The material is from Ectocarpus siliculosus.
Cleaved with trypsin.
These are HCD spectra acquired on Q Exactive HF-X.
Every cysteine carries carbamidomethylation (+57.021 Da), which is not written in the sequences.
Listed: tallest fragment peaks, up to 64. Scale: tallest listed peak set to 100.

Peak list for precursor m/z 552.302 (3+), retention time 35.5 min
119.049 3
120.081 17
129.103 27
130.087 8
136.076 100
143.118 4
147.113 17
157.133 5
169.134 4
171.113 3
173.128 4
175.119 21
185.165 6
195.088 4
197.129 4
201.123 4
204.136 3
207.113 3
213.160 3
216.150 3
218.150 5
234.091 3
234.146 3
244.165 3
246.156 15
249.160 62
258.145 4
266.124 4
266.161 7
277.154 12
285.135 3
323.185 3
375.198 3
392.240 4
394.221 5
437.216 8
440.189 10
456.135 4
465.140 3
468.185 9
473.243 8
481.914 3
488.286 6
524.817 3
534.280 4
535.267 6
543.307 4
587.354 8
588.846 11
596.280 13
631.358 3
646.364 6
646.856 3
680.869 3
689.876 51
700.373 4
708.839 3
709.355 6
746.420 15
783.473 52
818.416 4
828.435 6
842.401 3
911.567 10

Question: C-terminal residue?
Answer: Residue: arginine (R).

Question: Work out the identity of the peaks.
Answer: 175.119 y1 +R, 246.156 y2 +A, 375.198 y3 +E, 488.286 y4 +L, 587.354 y5 +V, 783.473 y7 +PV, 392.240 y7^2+, 911.567 y8 +K, 524.817 y9^2+ +H, 588.846 y11^2+ +AG, 646.364 y12^2+ +D, 689.876 y13^2+ +S, 746.420 y14^2+ +L, 277.154 b2 +YL, 680.869 y13-H2O^2+, 249.160 a2, 169.134 internal PV-CO, 173.128 internal LS-CO, 185.165 internal VL-CO, 195.088 internal GH, 197.129 internal PV, 201.123 internal LS, 213.160 internal VL, 266.124 internal AGH, 266.161 internal HK, 323.185 internal GHK, 394.221 internal AGHK, 136.076 immonium Y

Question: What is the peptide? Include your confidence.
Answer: YLSDAGHKPVVLEAR - 99%